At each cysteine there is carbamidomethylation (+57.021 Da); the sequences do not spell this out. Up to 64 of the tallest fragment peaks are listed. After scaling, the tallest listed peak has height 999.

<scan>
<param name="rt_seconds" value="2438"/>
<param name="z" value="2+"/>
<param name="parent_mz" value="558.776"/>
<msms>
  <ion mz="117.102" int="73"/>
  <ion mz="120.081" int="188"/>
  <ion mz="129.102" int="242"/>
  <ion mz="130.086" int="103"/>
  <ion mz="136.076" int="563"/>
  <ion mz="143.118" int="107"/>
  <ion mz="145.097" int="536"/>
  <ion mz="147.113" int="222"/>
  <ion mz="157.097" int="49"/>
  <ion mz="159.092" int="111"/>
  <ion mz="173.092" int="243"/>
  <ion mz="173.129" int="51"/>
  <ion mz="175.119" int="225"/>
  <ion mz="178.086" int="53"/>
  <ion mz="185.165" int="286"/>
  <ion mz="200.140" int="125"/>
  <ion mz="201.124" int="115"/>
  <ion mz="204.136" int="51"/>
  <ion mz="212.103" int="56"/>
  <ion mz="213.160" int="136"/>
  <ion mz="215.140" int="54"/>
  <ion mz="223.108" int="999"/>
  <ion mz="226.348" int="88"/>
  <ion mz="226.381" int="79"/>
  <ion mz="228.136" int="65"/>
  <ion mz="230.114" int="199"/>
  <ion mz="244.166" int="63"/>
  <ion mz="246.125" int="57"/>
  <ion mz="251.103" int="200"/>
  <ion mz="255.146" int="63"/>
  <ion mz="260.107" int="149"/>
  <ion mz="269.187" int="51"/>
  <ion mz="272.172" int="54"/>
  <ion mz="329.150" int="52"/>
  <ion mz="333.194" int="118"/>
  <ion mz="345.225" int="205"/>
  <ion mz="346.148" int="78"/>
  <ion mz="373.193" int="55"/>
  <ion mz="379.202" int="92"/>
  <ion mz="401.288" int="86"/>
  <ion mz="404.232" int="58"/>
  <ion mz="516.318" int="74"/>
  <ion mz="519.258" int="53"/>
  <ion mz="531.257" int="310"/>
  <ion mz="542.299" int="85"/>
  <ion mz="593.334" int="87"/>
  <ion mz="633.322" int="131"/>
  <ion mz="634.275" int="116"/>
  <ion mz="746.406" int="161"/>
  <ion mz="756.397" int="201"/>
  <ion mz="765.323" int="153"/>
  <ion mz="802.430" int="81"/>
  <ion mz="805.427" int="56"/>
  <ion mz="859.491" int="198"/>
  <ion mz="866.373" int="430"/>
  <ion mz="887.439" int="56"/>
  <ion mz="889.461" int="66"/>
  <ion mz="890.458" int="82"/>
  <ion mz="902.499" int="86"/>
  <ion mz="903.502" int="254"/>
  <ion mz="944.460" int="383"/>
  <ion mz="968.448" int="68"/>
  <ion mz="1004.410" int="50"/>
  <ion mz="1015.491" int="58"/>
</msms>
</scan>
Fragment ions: Imm-Y 136.08 | a2 145.10 | y8 944.46 | b2 173.09 | y1-H2O 129.10 | y1 147.11 | y6 756.40 | b3 230.11 | AGM internal 260.11 | y1-NH3 130.09 | y3 379.20 | y5 593.33 | y9 1015.49 | y7 887.44 | b3-H2O 212.10
Possible peptides:
1. TAGMYTLTMK: 99%
Formula: C48H81N11O15S2
Calculated mass: 1115.5355 Da
Intensity explained: 33%
Backbone bonds with an ion: 7 of 9
Protein match: Filamin-B (FLNB, O75369)
Protein positions: 1198-1207
Cleavage: one end was not made by the enzyme

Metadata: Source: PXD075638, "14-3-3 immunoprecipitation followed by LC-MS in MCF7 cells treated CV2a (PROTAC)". The sample was prepared from Homo sapiens. Recorded for this sample: strain: MCF7; material: cells; extract: pan-14-3-3 immunoprecipitation. The sample was digested using trypsin. How were the spectra acquired? On Orbitrap Exploris 480, using HCD.